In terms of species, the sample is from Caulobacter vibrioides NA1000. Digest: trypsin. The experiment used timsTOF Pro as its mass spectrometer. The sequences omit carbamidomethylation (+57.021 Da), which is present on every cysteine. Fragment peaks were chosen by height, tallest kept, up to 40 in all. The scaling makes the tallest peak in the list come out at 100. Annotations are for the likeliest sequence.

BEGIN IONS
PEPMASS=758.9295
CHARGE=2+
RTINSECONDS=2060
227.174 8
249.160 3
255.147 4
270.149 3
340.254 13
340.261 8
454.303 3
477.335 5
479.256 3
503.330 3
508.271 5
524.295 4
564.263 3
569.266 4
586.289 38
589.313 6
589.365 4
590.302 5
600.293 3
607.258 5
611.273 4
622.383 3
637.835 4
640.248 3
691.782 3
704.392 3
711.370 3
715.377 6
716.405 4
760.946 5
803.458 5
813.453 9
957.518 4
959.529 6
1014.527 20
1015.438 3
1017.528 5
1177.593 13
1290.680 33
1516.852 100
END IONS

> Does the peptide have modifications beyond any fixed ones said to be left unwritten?
Nope.

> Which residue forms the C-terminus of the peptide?
R = arginine.

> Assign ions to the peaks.
586.289 -> y5, 813.453 -> y7 +VK, 957.518 -> y9 +GS, 479.256 -> y9++, 1014.527 -> y10 +G, 1177.593 -> y11 +Y, 1290.680 -> y12 +L, 227.174 -> b2 +LI, 340.261 -> b3 +L, 503.330 -> b4 +Y, 704.392 -> b7 +GGS, 803.458 -> b8 +V, 569.266 -> y5-NH3

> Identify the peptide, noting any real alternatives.
LILYGGSVKPENAR, 99%

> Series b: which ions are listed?
b2, b3, b4, b7 and b8.

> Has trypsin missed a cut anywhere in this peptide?
No missed cleavages.

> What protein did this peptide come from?
Triosephosphate isomerase (tpiA, Q9A733), residues 210 to 223.